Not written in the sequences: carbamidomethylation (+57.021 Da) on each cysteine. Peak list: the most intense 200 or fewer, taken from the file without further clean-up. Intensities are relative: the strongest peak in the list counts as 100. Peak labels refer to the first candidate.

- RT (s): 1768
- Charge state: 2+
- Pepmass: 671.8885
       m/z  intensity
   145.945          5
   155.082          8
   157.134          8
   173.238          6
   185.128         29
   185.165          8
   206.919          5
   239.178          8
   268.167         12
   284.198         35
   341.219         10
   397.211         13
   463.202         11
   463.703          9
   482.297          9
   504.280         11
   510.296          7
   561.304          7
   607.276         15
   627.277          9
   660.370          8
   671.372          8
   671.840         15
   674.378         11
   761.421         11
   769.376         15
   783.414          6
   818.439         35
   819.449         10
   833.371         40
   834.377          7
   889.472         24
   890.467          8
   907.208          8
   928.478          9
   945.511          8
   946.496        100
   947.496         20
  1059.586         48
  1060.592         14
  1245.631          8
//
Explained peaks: 504.280 -> y6; 674.378 -> y8 +GI; 761.421 -> y9 +S; 818.439 -> y10 +G; 889.472 -> y11 +A; 946.496 -> y12 +G; 1059.586 -> y13 +I; 185.128 -> b2 +AL; 284.198 -> b3 +V; 928.478 -> y12-H2O; 157.134 -> a2; 341.219 -> int VIGA; 819.449 -> y10 iso1; 890.467 -> y11 iso1; 947.496 -> y12 iso1; 1060.592 -> y13 iso1
Best match: ALVIGAGSGIGAASAK
How sure: 0.99
PTMs: none; Elemental formula: C58H103N17O19; Calculated monoisotopic mass: 1341.7616 Da; Error: +0.6 ppm; Intensity explained: 60%; Cleavages seen: 8 of 15; Protein match: 3-oxoacyl-[acyl-carrier-protein] reductase FabG (fabG4, A0A0D8FQT8); Protein positions: 15-30

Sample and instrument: Source organism: Ferrimicrobium acidiphilum DSM 19497. Recorded for this sample: strain: DSM 19497; material: cells. Cleaved with trypsin. Spectra were acquired by HCD fragmentation; the instrument was Orbitrap Fusion.